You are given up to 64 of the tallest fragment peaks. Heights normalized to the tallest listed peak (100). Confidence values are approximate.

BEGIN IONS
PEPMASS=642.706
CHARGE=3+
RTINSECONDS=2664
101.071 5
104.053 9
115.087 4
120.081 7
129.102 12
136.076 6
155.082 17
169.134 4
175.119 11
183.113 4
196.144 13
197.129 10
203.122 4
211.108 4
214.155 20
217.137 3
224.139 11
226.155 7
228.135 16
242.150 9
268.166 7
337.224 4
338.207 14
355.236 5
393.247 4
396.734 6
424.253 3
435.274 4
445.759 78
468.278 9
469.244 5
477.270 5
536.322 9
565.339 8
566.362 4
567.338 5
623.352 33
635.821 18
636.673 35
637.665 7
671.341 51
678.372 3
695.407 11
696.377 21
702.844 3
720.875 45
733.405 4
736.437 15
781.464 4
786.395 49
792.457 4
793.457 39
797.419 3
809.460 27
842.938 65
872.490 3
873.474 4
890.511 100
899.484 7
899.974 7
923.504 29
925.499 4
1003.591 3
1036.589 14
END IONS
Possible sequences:
1) LNPKLEPMLPGLSTLFR [0.90]
Formula: C89H148N22O23S
Cleavages seen: 12 of 16
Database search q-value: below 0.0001
Protein's organism: Akkermansia muciniphila
Neutral mass: 1925.096 Da
Stretches of unproven order: L1-N2, P3-L5, L15-F16
Marked peaks: y8 (890.511), y8^2+ (445.759), y7 (793.457), y5 (623.352), b8 (923.504), int(PKLEPM) (696.377), int(PG) (155.082), b2 (228.135), y6 (736.437), b9 (1036.589), b6 (695.407), y1 (175.119), y4 (536.322), immonium M (104.053), int(PKLEP) (565.339), int(PK) (226.155), int(LPG) (268.166), immonium F (120.081), b7^2+ (396.734), b2-17 (211.108), b7 (792.457), b5 (566.362), y3 (435.274), y9 (1003.591)

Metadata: Species: Akkermansia muciniphila ATCC BAA-835. The sample: strain: MucT (ATCC BAA-835); material: cells; medium: basal medium; treatment: vehicle control; time: 21 h. The protein sample was treated with trypsin for digestion. Spectra were recorded on Orbitrap Exploris 480 using HCD fragmentation.